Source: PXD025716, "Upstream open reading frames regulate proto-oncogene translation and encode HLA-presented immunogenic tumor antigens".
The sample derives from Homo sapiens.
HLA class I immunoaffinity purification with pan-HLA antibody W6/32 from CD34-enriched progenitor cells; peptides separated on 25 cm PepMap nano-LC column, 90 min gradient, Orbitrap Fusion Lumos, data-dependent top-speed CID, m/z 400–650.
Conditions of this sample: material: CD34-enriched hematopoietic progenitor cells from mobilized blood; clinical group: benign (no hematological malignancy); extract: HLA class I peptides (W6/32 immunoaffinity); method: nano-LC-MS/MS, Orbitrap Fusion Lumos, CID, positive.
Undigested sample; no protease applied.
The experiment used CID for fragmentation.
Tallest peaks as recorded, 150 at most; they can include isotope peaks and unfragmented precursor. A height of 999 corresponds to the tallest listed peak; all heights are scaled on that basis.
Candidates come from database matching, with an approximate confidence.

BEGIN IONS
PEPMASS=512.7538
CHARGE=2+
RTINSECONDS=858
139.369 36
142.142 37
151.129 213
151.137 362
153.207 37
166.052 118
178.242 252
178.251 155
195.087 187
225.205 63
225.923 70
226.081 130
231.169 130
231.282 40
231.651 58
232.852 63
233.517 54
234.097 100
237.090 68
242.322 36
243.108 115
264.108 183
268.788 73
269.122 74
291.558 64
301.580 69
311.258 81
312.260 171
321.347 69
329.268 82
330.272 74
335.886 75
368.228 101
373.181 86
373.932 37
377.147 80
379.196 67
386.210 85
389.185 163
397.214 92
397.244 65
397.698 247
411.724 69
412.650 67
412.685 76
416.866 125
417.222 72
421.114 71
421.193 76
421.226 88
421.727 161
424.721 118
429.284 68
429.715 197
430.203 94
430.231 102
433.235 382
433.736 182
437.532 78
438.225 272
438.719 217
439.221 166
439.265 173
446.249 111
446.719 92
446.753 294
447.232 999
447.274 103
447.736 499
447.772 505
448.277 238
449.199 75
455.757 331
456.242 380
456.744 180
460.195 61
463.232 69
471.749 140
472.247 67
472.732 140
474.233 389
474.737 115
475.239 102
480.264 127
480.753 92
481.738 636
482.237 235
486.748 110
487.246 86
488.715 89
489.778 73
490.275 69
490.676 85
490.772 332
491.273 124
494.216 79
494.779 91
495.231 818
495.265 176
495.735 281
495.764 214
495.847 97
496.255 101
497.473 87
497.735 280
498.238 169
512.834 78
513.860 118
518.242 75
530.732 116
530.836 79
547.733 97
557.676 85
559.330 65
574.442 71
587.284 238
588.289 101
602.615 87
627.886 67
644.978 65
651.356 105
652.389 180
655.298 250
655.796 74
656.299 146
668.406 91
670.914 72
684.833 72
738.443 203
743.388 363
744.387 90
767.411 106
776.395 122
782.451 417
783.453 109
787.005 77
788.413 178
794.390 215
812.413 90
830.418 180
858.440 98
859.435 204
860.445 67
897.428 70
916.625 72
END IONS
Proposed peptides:
1) GHSRPPGVAM(ox), probability 90%
Mods: oxidation on M10
Elemental formula: C42H69N15O13S
Calculated mass: 1023.4920 Da
Explained intensity: 12%
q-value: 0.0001
Species: Homo sapiens
Residues the ladder does not order: G1-H2, P5-V8
What each peak is:
y1+	166.052
b2+	195.087
y2+	237.090
b3-H2O+	264.108
b4-NH3+	421.193
b9-H2O++	421.226
b9++	430.231
b4+	438.225
precursor-CH4SO++	480.753
b5-NH3+	518.242
y6+	587.284
y6+ 13C	588.289
y7+	743.388
y7+ 13C	744.387
b8+	788.413
y8-H2O+	812.413
y8+	830.418
Likely interfering peptide: TRDGRVHAL, charge 2, m/z 512.79; its peaks: b3+ 373.181, b4+ 430.203, y4+ 439.265, y6+ 652.389, y7+ 767.411